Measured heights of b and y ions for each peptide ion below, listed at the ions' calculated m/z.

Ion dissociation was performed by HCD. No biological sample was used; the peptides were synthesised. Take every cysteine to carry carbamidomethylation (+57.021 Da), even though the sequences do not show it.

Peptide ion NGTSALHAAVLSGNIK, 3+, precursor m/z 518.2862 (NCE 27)
147.113 (6) "y1"
172.072 (18) "b2"
259.650 (2) "y5++"
273.119 (7) "b3"
316.192 (9) "y6++"
365.727 (2) "y7++"
374.240 (2) "y3"
412.206 (3) "b9++"
431.261 (15) "y4"
505.293 (25) "y10++"
518.293 (83) "y5"
561.835 (15) "y11++"
597.354 (25) "y12++"
631.377 (57) "y6"
640.870 (100) "y13++"
691.394 (47) "y14++"
719.904 (62) "y15++"
730.446 (22) "y7"
801.483 (22) "y8"
823.406 (6) "b9"
872.520 (26) "y9"
922.474 (4) "b10"
1009.579 (8) "y10"

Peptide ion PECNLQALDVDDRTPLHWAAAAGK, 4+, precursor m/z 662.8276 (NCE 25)
147.113 (21) "y1"
204.134 (15) "y2"
227.103 (68) "b2"
275.171 (5) "y3"
337.685 (7) "y7++"
387.133 (20) "b3"
406.214 (46) "y8++"
417.246 (19) "y5"
426.907 (28) "y12+++"
465.249 (42) "y13+++"
488.283 (58) "y6"
501.176 (22) "b4"
536.615 (45) "y15+++"
574.957 (11) "y16+++"
612.651 (32) "y17+++"
614.260 (27) "b5"
636.331 (54) "y18+++"
639.857 (10) "y12++"
658.983 (79) "b17+++"
674.362 (82) "y7"
679.017 (40) "y19+++"
697.370 (18) "y13++"
716.711 (18) "y20+++"
721.009 (31) "b18+++"
742.319 (21) "b6"
744.688 (17) "b19+++"
754.726 (18) "y21+++"
754.884 (30) "y14++"
768.367 (14) "b20+++"
804.418 (28) "y15++"
808.069 (100) "y22+++"
811.421 (10) "y8"
813.356 (35) "b7"
814.373 (24) "b14++"
815.725 (14) "b22+++"
834.733 (16) "b23+++"
851.083 (20) "y23+++"
861.932 (91) "y16++"
918.474 (24) "y17++"
919.441 (36) "b16++"
953.992 (42) "y18++"
1018.021 (12) "y19++"
1041.467 (14) "b9"

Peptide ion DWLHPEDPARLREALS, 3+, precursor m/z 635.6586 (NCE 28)
106.050 (1) "y1"
110.071 (9) "Imm-H"
219.134 (1) "y2"
302.114 (16) "b2"
415.198 (3) "b3"
506.799 (100) "y9++"
552.257 (15) "b4"
564.312 (3) "y10++"
628.833 (2) "y11++"
649.309 (1) "b5"
677.360 (75) "y12++"
688.399 (1) "y6"
745.889 (29) "y13++"
778.352 (1) "b6"
802.431 (11) "y14++"
893.379 (15) "b7"
900.463 (1) "b15++"
1012.590 (1) "y9"

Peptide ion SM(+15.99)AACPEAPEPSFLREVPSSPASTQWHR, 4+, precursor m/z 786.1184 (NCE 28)
175.119 (22) "y1"
235.075 (60) "b2"
306.112 (73) "b3"
312.178 (7) "y2"
377.149 (47) "b4"
407.701 (5) "y6++"
491.746 (25) "y8++"
498.257 (8) "y3"
535.262 (4) "y9++"
537.180 (20) "b5"
626.316 (8) "y4"
627.305 (23) "y11++"
676.839 (8) "y12++"
694.689 (9) "y18+++"
727.363 (13) "y5"
763.275 (4) "b7"
770.054 (8) "y20+++"
793.733 (9) "y21+++"
814.395 (17) "y6"
834.312 (7) "b8"
869.098 (27) "y23+++"
885.433 (12) "y7"
922.442 (11) "y24+++"
944.932 (2) "b17++"
982.485 (22) "y8"
1041.529 (78) "y18++"
1069.517 (4) "y9"
1080.490 (3) "b20++"
1106.051 (12) "y19++"
1154.577 (100) "y20++"
1156.549 (17) "y10"
1190.096 (30) "y21++"
1253.602 (17) "y11"
1254.617 (27) "y22++"
1303.143 (10) "y23++"
1352.671 (5) "y12"